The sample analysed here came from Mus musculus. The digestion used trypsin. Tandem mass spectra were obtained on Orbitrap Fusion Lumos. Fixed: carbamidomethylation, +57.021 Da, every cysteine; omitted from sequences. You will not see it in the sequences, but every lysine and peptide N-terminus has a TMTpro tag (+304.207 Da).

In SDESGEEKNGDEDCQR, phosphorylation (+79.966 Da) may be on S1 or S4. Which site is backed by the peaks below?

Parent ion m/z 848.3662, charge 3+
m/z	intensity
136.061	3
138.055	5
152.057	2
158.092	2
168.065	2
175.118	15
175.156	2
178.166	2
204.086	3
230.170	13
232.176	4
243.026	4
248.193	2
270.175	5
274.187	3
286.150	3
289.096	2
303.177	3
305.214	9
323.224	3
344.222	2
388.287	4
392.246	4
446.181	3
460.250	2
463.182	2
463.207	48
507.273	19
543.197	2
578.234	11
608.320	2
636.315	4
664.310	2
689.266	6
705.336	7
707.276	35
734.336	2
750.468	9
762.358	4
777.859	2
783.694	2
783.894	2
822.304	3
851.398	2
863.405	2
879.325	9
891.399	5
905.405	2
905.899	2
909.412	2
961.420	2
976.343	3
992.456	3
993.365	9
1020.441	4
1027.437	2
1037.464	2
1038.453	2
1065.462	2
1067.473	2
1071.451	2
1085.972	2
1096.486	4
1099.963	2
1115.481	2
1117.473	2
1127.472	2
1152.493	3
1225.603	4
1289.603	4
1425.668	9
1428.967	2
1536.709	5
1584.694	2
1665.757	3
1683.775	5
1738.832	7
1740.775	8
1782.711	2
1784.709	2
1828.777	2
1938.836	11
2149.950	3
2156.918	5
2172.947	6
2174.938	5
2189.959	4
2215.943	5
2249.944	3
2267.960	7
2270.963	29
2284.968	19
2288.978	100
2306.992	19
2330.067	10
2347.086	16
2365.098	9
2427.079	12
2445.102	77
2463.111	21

b1 at 392.246, b2 at 507.273 and b3 at 636.315 can be matched with the modification on S4, but not with it on S1. The peptide is SDES[Phospho]GEEKNGDEDCQR; the site is S4.

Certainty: very strong
Identified fragments:
- y3, 463.207
- y5, 707.276
- b2, 507.273
- y1, 175.118
- y14-H3PO4, 1938.836
- y4, 578.234
- y7, 879.325
- y9, 1425.668
- y8, 993.365
- cleaved tag, 305.214
- y12, 1740.775
- b4-H3PO4, 705.336
- b11-H3PO4, 1738.832
- y5-H2O, 689.266
- b6-H3PO4, 891.399
- y10-H2O, 1536.709
- b3, 636.315
- b7-H3PO4, 1020.441
- b5-H3PO4, 762.358
- b1, 392.246
- y11-H2O, 1665.757
- y2-NH3, 286.150
- y2, 303.177
- y6, 822.304
- y3-NH3, 446.181
- y8-NH3, 976.343
- y10(2+), 777.859
- y13-H3PO4(2+)+i, 905.899
- a3, 608.320
- y1-NH3, 158.092
- y15-H3PO4(2+), 1027.437
- y13-H3PO4(2+), 905.405
- b9-H3PO4(2+), 783.894